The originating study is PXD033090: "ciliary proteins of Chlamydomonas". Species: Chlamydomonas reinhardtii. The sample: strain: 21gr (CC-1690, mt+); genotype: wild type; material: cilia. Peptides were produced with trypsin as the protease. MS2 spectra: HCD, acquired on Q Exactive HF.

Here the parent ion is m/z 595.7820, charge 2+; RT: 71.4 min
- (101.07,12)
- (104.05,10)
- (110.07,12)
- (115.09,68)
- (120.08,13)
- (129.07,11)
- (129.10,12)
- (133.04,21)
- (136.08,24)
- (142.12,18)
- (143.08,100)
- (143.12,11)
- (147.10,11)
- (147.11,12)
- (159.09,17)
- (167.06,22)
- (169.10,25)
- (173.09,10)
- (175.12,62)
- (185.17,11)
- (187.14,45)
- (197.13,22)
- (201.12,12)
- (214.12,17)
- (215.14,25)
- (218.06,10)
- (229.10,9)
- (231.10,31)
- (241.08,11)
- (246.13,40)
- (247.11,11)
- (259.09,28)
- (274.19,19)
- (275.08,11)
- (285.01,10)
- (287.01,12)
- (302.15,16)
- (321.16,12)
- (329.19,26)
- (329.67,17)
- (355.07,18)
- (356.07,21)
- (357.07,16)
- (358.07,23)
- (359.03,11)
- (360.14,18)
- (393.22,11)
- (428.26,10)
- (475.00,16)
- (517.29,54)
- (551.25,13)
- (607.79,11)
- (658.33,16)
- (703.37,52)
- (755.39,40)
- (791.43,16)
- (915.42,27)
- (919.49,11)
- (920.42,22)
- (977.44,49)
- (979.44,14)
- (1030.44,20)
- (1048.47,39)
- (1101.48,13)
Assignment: AAAGGC(cam)WGWVR - 99%
Theoretical neutral mass: 1189.5451 Da
Error: +3.7 ppm
Matched intensity: 38%
Measured neutral mass: 1189.549 Da
Stretches of unproven order: G5-C6, G8-W9
Annotation:
m/z 143.08: b2
m/z 115.09: a2
m/z 175.12: y1
m/z 517.29: y4
m/z 703.37: y5
m/z 977.44: y8
m/z 1048.47: y9
m/z 920.42: y7
m/z 133.04: Imm-C(cam)
m/z 274.19: y2
m/z 159.09: Imm-W
m/z 214.12: b3
m/z 275.08: internal GGC(cam)